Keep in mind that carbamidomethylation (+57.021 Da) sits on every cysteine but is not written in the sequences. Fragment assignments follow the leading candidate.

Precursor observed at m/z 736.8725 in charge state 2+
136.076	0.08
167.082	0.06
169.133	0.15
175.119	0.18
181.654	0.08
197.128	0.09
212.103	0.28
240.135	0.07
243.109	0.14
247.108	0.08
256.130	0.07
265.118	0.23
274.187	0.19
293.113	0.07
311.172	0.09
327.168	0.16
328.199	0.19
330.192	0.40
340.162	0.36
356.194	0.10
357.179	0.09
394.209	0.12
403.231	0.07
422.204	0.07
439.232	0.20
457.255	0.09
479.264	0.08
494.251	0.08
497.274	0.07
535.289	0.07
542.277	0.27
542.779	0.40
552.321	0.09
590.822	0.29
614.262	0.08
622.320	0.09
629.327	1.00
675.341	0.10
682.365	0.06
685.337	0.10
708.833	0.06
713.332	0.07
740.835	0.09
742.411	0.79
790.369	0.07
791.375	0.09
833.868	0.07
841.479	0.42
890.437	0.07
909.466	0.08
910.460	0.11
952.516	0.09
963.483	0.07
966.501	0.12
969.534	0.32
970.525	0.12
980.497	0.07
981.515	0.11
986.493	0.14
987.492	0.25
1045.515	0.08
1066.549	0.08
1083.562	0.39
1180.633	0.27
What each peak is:
ion	m/z
y1 +R	175.119
y2 +V	274.187
y3 +E	403.231
y5 +PE	629.327
y6 +L	742.411
y7 +V	841.479
y8 +Q	969.534
y10 +PN	1180.633
y10^2	590.822
b2 +EY	293.113
y8-NH3	952.516
y9-NH3	1066.549
b5-H2O	614.262
b6-H2O	713.332
a2	265.118
int(PN)	212.103
int(NQ)	243.109
int(PNQ)	340.162
int(PNQV)	439.232
imm Y	136.076
Peptide call: EYPNQVLPEEVR - 0.99
Modified residues: none
Chemical formula: C65H101N17O22
Intensity explained: 50%
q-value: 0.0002
From protein: Phosphate-specific transport system accessory protein PhoU homolog 1 (phoU1, P9WI97)
Protein positions: 107-118
Species: Mycobacterium tuberculosis
Stretches of unproven order: E1-Y2, P3-N4, P8-E9
Looks chimeric with: LPEVGVAGEGAAAPPVDVSEANR/3 at m/z 735.71, with y6 675.341, y7 790.369, b10 909.466, y9 986.493

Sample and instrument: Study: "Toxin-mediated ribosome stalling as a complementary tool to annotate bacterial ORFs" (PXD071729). Sample organism: Mycobacterium tuberculosis H37Rv. The protein sample was treated with trypsin for digestion. Instrument | Orbitrap Eclipse.